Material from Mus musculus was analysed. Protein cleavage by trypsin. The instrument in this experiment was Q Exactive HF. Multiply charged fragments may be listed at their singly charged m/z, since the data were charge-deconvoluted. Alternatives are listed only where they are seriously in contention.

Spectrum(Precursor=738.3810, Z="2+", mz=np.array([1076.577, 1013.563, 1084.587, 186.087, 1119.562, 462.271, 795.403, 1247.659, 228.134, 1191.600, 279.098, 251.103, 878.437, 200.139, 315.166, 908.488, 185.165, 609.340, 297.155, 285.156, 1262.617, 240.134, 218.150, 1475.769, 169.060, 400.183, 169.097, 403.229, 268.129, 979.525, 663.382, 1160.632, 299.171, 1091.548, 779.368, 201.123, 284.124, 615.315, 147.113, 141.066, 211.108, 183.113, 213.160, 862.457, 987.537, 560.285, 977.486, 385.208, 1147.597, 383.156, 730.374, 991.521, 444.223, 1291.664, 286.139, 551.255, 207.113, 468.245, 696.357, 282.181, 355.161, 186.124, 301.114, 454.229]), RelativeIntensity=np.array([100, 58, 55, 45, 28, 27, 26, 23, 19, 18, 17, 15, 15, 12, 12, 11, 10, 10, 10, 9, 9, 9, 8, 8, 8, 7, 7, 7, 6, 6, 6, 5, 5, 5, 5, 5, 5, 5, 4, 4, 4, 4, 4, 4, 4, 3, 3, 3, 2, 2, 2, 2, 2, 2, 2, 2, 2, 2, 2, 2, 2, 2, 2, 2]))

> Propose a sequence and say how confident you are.
ANVDPALGEFPFAK [0.99]

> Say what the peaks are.
147.113: y1, 169.060: b2-NH3, 169.097: int PA, 186.087: b2, 200.139: y2-H2O, 201.123: y2-NH3, 218.150: y2, 268.129: b3-NH3, 282.181: int PAL, 284.124: int DPA, 285.156: b3, 383.156: b4-NH3, 400.183: b4, 462.271: y4, 468.245: int PALGE, 609.340: y5, 615.315: int PALGEF, 795.403: y7, 908.488: y8, 979.525: y9, 1076.577: y10, 1191.600: y11

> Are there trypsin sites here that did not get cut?
No site was missed.

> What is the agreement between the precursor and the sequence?
m/z calculated: 738.3801. Resulting error: +1.2 ppm.

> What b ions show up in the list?
b2, b3 and b4.

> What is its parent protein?
Zinc finger CCHC domain-containing protein 9 (Zcchc9, Q8R1J3), residues 172 to 185.